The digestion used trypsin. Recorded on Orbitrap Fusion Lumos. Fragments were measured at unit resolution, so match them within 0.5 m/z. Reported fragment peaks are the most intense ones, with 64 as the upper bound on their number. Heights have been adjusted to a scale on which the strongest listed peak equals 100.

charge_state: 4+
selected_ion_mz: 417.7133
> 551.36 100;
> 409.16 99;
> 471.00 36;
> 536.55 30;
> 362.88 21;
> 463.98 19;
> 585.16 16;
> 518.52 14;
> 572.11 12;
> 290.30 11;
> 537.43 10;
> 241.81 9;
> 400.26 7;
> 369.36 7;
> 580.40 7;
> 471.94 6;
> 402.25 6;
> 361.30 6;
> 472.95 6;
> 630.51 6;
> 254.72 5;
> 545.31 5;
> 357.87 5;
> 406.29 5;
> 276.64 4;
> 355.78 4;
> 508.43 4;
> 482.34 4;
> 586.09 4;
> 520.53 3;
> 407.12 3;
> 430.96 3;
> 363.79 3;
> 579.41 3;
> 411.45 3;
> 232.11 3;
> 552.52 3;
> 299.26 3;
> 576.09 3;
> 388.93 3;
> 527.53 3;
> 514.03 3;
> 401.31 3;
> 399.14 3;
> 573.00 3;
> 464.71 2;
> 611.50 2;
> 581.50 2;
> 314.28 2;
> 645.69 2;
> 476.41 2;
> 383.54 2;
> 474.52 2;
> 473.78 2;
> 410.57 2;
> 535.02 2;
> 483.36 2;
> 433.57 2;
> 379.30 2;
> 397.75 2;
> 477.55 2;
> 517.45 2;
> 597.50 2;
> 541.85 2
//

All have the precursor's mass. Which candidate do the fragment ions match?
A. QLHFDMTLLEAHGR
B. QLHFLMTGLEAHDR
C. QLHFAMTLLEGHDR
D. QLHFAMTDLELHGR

It is D, QLHFAMTDLELHGR. How many b and y ions match? 11 for A, 12 for B, 16 for C and 19 for D.

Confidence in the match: very strong
Assigned peaks:
| m/z | ion |
|---|---|
| 232.11 | y2 |
| 241.81 | y4++ |
| 362.88 | y6++ |
| 463.98 | b8-H2O++ |
| 471.00 | y8++ |
| 482.34 | y4 |
| 536.55 | y9++ |
| 572.11 | y10++ |
| 585.16 | b10-H2O++ or b10-NH3++ |